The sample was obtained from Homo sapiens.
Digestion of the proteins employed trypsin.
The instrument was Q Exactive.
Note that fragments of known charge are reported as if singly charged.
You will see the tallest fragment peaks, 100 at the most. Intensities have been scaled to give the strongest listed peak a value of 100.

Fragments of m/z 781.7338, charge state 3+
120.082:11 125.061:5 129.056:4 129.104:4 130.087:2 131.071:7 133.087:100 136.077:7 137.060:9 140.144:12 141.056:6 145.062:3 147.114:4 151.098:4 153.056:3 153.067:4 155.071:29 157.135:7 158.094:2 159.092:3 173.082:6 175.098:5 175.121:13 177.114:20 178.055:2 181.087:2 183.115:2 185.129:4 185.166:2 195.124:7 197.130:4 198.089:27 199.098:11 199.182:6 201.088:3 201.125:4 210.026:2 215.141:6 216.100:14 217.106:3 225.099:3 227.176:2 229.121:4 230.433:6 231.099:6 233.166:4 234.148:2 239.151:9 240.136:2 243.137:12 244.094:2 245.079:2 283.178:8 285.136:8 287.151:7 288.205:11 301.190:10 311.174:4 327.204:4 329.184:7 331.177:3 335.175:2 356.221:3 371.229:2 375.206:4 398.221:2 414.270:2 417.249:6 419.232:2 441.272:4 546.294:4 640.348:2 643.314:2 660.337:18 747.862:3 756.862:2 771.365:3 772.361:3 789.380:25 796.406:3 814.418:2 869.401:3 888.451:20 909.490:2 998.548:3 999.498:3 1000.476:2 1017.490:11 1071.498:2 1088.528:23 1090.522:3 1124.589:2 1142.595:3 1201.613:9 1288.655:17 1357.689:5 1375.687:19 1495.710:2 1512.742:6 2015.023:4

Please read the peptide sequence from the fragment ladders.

The precursor ion (m/z 781.7338, charge 3+) has a neutral mass of 2342.180 Da.

y ladder as read from the C-terminus, with water plus a proton (19.018) as the base:
y1 175.121: +156.103 = R
y2 288.205: +113.084 = L/I
y3 417.249: +129.044 = E
y4 546.294: +129.045 = E
y5 660.337: +114.043 = N
y6 789.380: +129.043 = E
y7 888.451: +99.071 = V
y8 1017.490: +129.039 = E
y9 1088.528: +71.038 = A
y10 1201.613: +113.085 = L/I
y11 1288.655: +87.042 = S
y12 1375.687: +87.032 = S
y13 1512.742: +137.055 = H
y? 2015.023: +502.281 = a gap, not read here
From the end of the y ladder to the whole peptide (MH+): 328.16 = a gap, not read here

b series, read from the N-terminus, starting from a proton (1.007):
b2 145.062: +144.055 = maybe G + S; order not shown
b3 216.100: +71.038 = A
b4 329.184: +113.084 = L/I
b? 1142.595: +813.411 = a gap, not read here

These steps get as far as [gap 144.055]AL[gap 502.281]HSSLAEVENEELR, leaving the gaps open. Each L may be isoleucine.

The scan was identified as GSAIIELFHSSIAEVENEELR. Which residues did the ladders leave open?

- GS: calculated 144.053, observed 144.055
- IELF: calculated 502.279, observed 502.281
Calculated mass 2342.175 Da; observed 2342.180 Da.

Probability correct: 0.99
Peaks accounted for: b3-H2O 198.089 | y6 789.380 | y9 1088.528 | y7 888.451 | y12 1375.687 | y5 660.337 | y11 1288.655 | b3 216.100 | y1 175.121 | Imm-F 120.082 | y8 1017.490 | y2 288.205 | a4 301.190 | y10 1201.613 | b4 329.184 | y13 1512.742 | y3 417.249 | y17 2015.023 | y4 546.294 | b4-H2O 311.174 | b2 145.062 | y13-H2O²⁺ 747.862 | internal IIE 356.221 | y17-NH3²⁺ 999.498 | b11 1142.595 | y6-NH3 772.361 | y6-H2O 771.365 | y1-NH3 158.094 | y5-NH3 643.314 | b11-H2O 1124.589 | y13-NH3 1495.710 | internal LFH 398.221 | y8-NH3 1000.476 | y9-NH3 1071.498